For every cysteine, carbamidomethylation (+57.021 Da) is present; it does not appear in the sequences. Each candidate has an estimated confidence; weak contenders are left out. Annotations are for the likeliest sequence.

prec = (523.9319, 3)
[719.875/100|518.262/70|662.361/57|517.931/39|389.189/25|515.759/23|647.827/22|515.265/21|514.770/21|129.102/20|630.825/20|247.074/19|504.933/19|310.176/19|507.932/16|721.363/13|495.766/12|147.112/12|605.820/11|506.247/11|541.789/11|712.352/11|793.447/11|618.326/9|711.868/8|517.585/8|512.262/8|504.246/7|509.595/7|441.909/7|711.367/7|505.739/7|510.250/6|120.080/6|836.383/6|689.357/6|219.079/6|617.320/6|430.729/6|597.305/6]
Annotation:
147.112 y1 +K
689.357 y5
541.789 y8 2+ +HQK
605.820 y9 2+ +Q
662.361 y10 2+ +L
441.909 y10 3+
719.875 y11 2+ +D
247.074 b2 +MD
505.739 b8 2+
129.102 y1-H2O
597.305 y9-NH3 2+
711.367 y11-NH3 2+
219.079 a2
517.931 parent-H2O 3+
518.262 parent-NH3 3+
711.868 y11-NH3 2+ M+1
Hits:
  MDLQHQKEWNLK (99%)
Formula: C69H108N20O20S
Calculated mass: 1568.7769 Da
Share of listed intensity explained: 55%
Bond coverage: 7 of 11
Measured neutral mass: 1568.774 Da

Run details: Sample conditions: run type: standard. The spectra were recorded with HCD fragmentation. Material: synthetic peptides.